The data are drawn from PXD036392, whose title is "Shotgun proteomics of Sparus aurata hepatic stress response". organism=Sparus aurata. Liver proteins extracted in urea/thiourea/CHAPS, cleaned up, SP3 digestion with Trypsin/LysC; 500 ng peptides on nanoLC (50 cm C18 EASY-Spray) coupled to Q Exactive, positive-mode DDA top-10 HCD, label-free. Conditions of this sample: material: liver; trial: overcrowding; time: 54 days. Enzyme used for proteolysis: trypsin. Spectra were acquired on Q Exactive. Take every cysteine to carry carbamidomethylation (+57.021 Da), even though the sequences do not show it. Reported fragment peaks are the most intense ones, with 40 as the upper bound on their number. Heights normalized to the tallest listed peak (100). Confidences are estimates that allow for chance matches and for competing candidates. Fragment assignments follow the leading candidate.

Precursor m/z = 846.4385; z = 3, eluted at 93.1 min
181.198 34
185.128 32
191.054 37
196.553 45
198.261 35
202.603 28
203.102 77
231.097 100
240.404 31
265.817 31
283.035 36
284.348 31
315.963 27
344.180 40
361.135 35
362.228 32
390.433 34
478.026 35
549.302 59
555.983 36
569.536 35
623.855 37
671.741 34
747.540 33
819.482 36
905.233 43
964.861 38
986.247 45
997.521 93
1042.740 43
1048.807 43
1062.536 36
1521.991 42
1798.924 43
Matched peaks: 549.302 (y5); 997.521 (y18^2+); 231.097 (b2); 344.180 (b3); 203.102 (a2)
ID: TELAEPIAVRPTSETVMYPAYAK
Chance of being right: 0.60
Precursor neutral mass: 2536.294 Da